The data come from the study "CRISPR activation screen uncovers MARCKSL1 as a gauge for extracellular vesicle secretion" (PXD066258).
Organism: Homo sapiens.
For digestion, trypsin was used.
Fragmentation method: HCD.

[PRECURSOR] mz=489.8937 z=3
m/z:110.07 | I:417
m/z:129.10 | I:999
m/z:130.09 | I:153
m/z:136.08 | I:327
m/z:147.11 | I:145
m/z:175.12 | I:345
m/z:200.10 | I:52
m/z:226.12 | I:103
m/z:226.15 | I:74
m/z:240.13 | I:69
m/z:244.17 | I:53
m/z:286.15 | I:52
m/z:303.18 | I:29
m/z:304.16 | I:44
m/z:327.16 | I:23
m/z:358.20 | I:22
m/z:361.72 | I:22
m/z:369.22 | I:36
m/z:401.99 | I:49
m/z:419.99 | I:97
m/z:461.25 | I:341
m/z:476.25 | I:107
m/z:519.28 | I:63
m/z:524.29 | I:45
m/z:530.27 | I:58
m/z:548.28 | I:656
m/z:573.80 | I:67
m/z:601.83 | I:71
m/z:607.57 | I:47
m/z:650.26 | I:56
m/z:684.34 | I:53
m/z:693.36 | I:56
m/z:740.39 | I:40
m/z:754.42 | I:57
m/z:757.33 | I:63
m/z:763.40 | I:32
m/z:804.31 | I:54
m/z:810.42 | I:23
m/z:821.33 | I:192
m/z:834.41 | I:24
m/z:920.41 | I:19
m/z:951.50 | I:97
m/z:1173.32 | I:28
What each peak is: 175.12 = y1, 303.18 = y2, 461.25 = y4, 548.28 = y5, 650.26 = b5, 821.33 = b7, 920.41 = b8, 286.15 = y2-NH3, 530.27 = y5-H2O, 757.33 = b7-CH4SO, 804.31 = b7-NH3
Plausible peptides: {"KMQM[Oxidation]DGNVSGTQR": "leaning", "KM[Oxidation]QMDGNVSGTQR": "doubtful"}
Taxon: Homo sapiens
Observed mass: 1466.659 Da